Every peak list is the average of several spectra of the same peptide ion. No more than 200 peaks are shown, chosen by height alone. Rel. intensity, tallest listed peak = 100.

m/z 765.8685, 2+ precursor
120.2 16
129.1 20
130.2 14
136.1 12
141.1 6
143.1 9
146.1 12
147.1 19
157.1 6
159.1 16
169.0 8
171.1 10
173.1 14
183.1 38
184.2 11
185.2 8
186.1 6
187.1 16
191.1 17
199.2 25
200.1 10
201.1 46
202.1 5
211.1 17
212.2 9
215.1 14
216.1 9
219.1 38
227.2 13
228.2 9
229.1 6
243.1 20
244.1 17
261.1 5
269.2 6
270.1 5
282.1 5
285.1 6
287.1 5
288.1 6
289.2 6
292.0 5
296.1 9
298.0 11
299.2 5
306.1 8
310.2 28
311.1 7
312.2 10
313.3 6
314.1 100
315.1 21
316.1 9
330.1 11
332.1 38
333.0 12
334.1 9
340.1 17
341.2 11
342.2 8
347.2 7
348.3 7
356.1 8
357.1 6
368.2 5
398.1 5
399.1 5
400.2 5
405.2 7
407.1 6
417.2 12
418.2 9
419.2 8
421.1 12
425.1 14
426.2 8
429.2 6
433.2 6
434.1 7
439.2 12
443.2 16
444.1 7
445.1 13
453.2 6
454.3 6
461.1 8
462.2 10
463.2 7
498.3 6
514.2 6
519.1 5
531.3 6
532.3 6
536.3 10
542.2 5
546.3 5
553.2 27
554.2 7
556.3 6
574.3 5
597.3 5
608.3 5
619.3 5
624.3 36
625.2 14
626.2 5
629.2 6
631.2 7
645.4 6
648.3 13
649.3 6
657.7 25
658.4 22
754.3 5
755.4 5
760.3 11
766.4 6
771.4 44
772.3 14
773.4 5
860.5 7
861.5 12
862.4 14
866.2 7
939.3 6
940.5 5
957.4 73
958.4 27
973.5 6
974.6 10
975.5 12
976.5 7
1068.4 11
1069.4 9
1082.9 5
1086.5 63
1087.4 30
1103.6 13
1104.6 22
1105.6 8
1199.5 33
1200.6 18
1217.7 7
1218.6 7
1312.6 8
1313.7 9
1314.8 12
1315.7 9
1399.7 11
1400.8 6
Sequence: MSLLEWFANEYK (99%)
Peak annotations: 147.1 = y1 +K | 310.2 = y2 +Y | 439.2 = y3 +E | 553.2 = y4 +N | 624.3 = y5 +A | 771.4 = y6 +F | 957.4 = y7 +W | 1086.5 = y8 +E | 1199.5 = y9 +L | 1312.6 = y10 +L | 1399.7 = y11 +S | 219.1 = b2 +MS | 332.1 = b3 +L | 445.1 = b4 +L | 574.3 = b5 +E | 760.3 = b6 +W | 129.1 = y1-H2O | 754.3 = y6-NH3 | 939.3 = y7-H2O | 1068.4 = y8-H2O | 201.1 = b2-H2O | 314.1 = b3-H2O | 556.3 = b5-H2O | 191.1 = a2 | 417.2 = a4 | 546.3 = a5 | 120.2 = imm F | 136.1 = imm Y | 159.1 = imm W | 554.2 = y4 isotope | 625.2 = y5 isotope | 772.3 = y6 isotope | 958.4 = y7 isotope | 1087.4 = y8 isotope | 1200.6 = y9 isotope | 1400.8 = y11 isotope

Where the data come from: Species: Zea mays. Fragment ions were generated by HCD. Fragments were measured at unit resolution, so match them within 0.5 m/z.